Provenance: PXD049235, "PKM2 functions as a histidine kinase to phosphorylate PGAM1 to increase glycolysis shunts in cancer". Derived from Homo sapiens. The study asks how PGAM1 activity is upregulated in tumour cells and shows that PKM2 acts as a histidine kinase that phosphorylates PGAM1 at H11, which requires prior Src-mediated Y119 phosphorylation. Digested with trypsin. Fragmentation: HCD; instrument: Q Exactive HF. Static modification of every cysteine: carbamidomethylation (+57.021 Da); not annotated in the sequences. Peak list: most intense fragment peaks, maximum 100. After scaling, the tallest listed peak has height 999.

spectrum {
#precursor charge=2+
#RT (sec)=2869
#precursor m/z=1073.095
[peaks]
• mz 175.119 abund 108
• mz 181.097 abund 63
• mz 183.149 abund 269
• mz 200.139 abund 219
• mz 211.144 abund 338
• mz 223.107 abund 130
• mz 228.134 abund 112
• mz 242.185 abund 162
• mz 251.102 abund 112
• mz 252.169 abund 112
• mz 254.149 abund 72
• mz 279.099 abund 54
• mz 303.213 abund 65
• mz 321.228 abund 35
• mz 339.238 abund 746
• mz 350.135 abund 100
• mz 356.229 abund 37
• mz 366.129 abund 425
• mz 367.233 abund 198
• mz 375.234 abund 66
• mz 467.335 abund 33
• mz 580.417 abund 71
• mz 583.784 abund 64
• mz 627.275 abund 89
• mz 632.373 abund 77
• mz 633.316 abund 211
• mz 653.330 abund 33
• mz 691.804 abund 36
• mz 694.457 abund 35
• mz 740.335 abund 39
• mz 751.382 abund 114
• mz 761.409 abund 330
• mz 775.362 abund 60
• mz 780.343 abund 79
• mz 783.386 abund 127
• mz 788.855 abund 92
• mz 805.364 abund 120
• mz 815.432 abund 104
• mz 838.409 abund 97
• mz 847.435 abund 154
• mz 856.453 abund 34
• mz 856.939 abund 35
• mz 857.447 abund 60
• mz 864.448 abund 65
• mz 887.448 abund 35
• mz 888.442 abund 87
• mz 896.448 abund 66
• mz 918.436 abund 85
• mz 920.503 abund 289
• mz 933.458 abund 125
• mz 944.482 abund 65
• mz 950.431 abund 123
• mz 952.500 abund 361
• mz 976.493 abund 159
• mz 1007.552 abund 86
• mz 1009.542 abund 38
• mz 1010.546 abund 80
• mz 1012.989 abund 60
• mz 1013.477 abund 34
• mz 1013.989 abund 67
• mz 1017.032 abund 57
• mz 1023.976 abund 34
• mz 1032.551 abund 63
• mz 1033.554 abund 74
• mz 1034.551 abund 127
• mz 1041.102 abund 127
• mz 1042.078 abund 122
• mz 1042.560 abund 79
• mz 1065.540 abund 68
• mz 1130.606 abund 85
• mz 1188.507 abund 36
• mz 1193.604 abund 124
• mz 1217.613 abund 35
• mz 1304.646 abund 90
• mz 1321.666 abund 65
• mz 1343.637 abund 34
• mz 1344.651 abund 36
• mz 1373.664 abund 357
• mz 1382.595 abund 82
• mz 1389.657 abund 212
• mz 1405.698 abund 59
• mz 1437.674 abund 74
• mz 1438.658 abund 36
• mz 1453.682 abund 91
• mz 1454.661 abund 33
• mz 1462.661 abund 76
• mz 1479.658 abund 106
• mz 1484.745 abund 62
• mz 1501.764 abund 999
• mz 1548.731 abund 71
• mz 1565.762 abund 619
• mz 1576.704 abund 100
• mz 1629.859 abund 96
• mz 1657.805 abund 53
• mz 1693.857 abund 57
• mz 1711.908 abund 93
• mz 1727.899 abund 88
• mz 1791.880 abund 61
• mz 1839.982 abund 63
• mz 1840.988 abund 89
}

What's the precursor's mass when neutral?
Result 2144.175 Da; calc: (m/z − 1.00728) × 2.

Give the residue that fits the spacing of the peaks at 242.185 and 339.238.
gap=97.053; residue=proline (P); residue mass=97.053

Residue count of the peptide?
18 amino acid residues.

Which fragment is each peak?
1501.764	y13-CH4SO
339.238	b3
1565.762	y13
952.500	y16(2+)
761.409	y6
920.503	y16-CH4SO(2+)
242.185	b2
847.435	y14(2+)
783.386	y13(2+)
933.458	y8
1193.604	y10
751.382	y13-CH4SO(2+)
815.432	y14-CH4SO(2+)
1629.859	y14-CH4SO
1304.646	y11-NH3
1840.988	y16-CH4SO 13C
1007.552	y17-H2O(2+)
632.373	y5
580.417	b5
1548.731	y13-NH3
303.213	y2
1321.666	y11
1839.982	y16-CH4SO
1693.857	y14
321.228	b3-H2O
467.335	internal KPIK

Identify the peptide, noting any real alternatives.
LKPIKPM[Oxidation]QFLGDEETVRK [high]